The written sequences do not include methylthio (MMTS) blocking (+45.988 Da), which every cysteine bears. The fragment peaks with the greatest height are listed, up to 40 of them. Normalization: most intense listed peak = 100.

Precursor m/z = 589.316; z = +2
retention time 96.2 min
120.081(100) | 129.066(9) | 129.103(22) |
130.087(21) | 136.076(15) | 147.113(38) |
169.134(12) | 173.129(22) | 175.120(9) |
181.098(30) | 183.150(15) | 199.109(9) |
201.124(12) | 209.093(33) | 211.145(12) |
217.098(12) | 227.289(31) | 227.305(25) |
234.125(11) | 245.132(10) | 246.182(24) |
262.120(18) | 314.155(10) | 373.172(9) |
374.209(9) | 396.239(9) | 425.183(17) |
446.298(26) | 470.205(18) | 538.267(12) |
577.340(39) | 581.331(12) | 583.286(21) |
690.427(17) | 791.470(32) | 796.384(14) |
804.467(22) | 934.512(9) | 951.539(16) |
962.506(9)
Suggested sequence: EPFNIMSIVK [very strong]
Formula: C54H88N12O15S
Calculated monoisotopic mass: 1176.6213 Da
Explained intensity: 62%
Bond coverage: 7 of 9
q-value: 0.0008
Precursor neutral mass: 1176.617 Da
Matched peaks:
imm. F	120.081
y1-18	129.103
y1-17	130.087
y1	147.113
internal SI-28	173.129
a2	199.109
internal SI	201.124
b2-18	209.093
internal FN-28	234.125
internal IM	245.132
y2	246.182
internal FN	262.120
y4	446.298
b4-18	470.205
y5	577.340
b5-18	583.286
y6	690.427
y7	804.467
y8-17	934.512
y8	951.539

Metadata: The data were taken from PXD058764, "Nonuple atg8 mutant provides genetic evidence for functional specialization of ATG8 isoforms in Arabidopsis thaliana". The sample comes from Arabidopsis thaliana. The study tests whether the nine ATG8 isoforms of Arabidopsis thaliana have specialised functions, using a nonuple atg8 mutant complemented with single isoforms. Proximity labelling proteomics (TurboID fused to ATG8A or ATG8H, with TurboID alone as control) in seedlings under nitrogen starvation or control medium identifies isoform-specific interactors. Conditions of this sample: strain: Col-0; material: seedlings, 7-day-old; extract: streptavidin pull-down of biotinylated proteins, on-bead trypsin digest. Proteolysis: trypsin. Mass spectrometer Orbitrap Exploris 480, fragmentation HCD.